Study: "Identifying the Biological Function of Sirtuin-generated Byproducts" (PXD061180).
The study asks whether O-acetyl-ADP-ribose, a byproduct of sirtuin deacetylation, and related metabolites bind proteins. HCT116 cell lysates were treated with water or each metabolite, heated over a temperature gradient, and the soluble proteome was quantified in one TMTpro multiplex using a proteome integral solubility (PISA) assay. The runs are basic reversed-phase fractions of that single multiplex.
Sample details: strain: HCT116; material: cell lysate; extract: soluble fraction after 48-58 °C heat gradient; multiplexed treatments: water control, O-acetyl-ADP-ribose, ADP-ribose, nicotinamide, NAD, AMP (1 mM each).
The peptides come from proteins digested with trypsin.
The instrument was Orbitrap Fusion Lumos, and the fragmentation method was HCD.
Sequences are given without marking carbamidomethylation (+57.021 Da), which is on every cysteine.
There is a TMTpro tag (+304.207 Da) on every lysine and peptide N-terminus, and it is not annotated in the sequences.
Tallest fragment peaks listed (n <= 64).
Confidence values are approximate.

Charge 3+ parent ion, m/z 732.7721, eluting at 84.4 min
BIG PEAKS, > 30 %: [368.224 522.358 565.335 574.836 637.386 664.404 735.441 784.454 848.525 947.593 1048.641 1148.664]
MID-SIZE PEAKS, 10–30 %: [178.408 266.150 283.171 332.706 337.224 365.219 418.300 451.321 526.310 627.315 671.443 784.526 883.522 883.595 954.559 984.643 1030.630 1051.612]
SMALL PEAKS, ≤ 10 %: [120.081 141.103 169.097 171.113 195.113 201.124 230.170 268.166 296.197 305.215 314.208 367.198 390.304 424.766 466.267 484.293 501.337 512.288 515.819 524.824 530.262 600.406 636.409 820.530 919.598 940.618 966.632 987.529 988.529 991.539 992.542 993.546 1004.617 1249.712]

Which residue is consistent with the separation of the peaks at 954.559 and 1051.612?
It works out to 97.053, which fits proline (P) (residue mass 97.053).

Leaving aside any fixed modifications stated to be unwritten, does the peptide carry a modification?
Yes. Mods: oxidation on M2.

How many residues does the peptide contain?
15 residues.

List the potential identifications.
LM[+15.9949]VALVTPPAVFDAK
Match confidence: near certain, 99%
Next best: n/a

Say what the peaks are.
451.321 y1
522.358 y2
637.386 y3
784.454 y4
883.522 y5
954.559 y6
1051.612 y7
526.310 y7^2
1148.664 y8
574.836 y8^2
1249.712 y9
418.300 b1
565.335 b2
664.404 b3
735.441 b4
848.525 b5
947.593 b6
1048.641 b7
501.337 b2-CH4SO
600.406 b3-CH4SO
671.443 b4-CH4SO
784.526 b5-CH4SO
883.595 b6-CH4SO
984.643 b7-CH4SO
1030.630 b7-H2O
390.304 a1
636.409 a3
820.530 a5
919.598 a6
141.103 internal-PA-CO
169.097 internal-PA
171.113 internal-VA
195.113 internal-PP
201.124 internal-VT
266.150 internal-PPA
268.166 internal-PAV
296.197 internal-LVT-H2O
314.208 internal-LVT
365.219 internal-PPAV
367.198 internal-TPPA
512.288 internal-PPAVF
530.262 internal-PAVFD
627.315 internal-PPAVFD
120.081 immonium F
305.215 intact tag

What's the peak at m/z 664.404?
What appears at m/z 664.404 is b3, namely the first 3 residues (LMV), charge 1+.

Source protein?
Annexin A3 (ANXA3, P12429), residues 83 to 97.